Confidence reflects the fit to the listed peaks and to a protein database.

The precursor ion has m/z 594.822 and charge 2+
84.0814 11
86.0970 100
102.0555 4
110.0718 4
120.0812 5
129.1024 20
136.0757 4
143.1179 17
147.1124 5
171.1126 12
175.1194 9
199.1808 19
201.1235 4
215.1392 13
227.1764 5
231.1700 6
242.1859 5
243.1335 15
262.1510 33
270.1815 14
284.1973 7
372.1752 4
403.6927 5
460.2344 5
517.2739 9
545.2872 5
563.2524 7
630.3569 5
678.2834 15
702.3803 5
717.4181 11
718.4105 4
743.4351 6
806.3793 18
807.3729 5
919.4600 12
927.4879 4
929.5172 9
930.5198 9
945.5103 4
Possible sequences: {"VGIIKDWDSR": "secure"}
PTMs: none; Calculated mass: 1187.6299 Da; Share of listed intensity explained: 72%; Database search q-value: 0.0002; Source protein: Small ribosomal subunit protein uS3 (rpsC, B0MGU3); Position in protein: 12-21; Species: Anaerostipes caccae; Order taken from the database: G2-I3, W7-D8
Fragment matches:
84.0814 imm(K-NH3)
86.0970 imm(L/I)
129.1024 a2
143.1179 internal GI-CO
171.1126 internal GI
175.1194 y1
199.1808 internal II-CO
227.1764 internal II
242.1859 a3
262.1510 y2
270.1815 b3
284.1973 internal GII
403.6927 y6^2+
460.2344 y7^2+
545.2872 y9^2+
563.2524 y4
678.2834 y5
806.3793 y6
919.4600 y7
927.4879 b8

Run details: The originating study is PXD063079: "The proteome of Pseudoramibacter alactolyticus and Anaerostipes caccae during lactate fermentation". Species in the dataset: Anaerostipes caccae and Pseudoramibacter alactolyticus. Sample details: material: cells; time: mid-exponential phase. Protein digestion was performed with trypsin. The fragmentation method was HCD, and the measurements were made on Q Exactive.